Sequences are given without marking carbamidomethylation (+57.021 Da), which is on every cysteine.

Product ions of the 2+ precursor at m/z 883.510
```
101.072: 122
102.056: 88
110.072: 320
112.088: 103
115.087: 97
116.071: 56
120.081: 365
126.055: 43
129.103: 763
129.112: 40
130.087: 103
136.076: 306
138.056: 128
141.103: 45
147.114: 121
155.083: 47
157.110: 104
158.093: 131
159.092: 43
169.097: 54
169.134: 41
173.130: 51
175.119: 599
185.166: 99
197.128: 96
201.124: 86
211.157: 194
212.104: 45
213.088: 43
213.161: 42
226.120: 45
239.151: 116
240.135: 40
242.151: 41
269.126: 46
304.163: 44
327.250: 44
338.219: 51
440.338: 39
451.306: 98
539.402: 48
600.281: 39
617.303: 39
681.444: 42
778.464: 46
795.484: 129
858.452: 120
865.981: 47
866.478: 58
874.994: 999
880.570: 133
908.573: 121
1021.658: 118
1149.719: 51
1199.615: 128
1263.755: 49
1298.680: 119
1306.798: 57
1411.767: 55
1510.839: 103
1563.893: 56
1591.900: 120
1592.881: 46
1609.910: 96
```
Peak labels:
| m/z | ion |
|---|---|
| 175.12 | y(1)+ |
| 304.16 | y(2)+ |
| 617.30 | y(5)+ |
| 858.45 | y(7)+ |
| 1199.62 | y(10)+ |
| 1298.68 | y(11)+ |
| 1411.77 | y(12)+ |
| 1510.84 | y(13)+ |
| 1609.91 | y(14)+ |
| 681.44 | b(6)+ |
| 795.48 | b(7)+ |
| 908.57 | b(8)+ |
| 1021.66 | b(9)+ |
| 1149.72 | b(10)+ |
| 1263.76 | b(11)+ |
| 1591.90 | b(14)+ |
| 157.11 | y(1)-H2O+ |
| 158.09 | y(1)-NH3+ |
| 600.28 | y(5)-NH3+ |
| 1592.88 | y(14)-NH3+ |
| 239.15 | b(2)-NH3+ |
| 338.22 | b(3)-NH3+ |
| 451.31 | b(4)-NH3+ |
| 778.46 | b(7)-NH3+ |
| 129.11 | a(1)+ |
| 327.25 | a(3)+ |
| 874.99 | parent-NH3++ |
| 185.17 | internal-VL-CO |
| 213.16 | internal-VL |
| 242.15 | internal-LQ |
| 101.07 | Q immonium |
| 102.06 | E immonium |
| 112.09 | R-NH3 immonium |
What it could be: {"RVVLVNNILQNAQER": "very strong, 99%"}
Mods: none; Calculated mass: 1764.9959 Da; Intensity explained: 53%; Bonds covered: 13 of 14; Stretches of unproven order: A12-Q13

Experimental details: The biological material was derived from Homo sapiens. Experimental condition: material: peripheral blood mononuclear cells; treatment: untreated control; extract: cytoplasmic proteins; method: LC-MS/MS, Q Exactive. The digest was prepared with trypsin. Fragmentation by HCD.